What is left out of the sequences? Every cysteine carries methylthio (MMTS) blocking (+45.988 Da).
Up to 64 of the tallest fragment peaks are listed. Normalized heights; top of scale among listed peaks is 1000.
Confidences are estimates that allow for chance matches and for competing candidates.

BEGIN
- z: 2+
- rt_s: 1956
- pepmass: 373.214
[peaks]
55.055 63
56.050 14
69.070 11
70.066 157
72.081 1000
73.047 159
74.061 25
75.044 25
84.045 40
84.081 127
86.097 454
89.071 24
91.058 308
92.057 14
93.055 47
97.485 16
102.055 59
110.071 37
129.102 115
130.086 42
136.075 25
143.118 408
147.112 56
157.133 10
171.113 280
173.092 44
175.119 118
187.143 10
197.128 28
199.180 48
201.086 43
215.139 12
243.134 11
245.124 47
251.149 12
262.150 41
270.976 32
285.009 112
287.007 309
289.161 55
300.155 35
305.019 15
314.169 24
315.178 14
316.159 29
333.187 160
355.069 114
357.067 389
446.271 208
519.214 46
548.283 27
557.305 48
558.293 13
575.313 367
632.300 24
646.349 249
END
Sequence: VAELASR
Estimated probability: 0.99
Mods: none | Chemical formula: C31H56N10O11 | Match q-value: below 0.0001 | Observed mass: 744.413 Da | Residues whose order the peaks leave open: none
Ions assigned:
72.081 immonium V
84.045 immonium E-H2O
86.097 immonium L/I
102.055 immonium E
143.118 a2
171.113 b2
173.092 internal AE-CO
175.119 y1
201.086 internal AE
215.139 internal EL-CO
243.134 internal EL
245.124 y2-NH3
262.150 y2
300.155 b3
314.169 internal AEL
315.178 y3-H2O
316.159 y3-NH3
333.187 y3
446.271 y4
557.305 y5-H2O
575.313 y5
646.349 y6

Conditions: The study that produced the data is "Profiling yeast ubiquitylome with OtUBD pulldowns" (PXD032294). Sampled organism(s): Saccharomyces cerevisiae. The sample: material: whole cell lysate, affinity pulldown eluate; medium: YPD; time: mid-exponential phase. Proteolysis was carried out with trypsin. What were the spectra measured on? Q Exactive.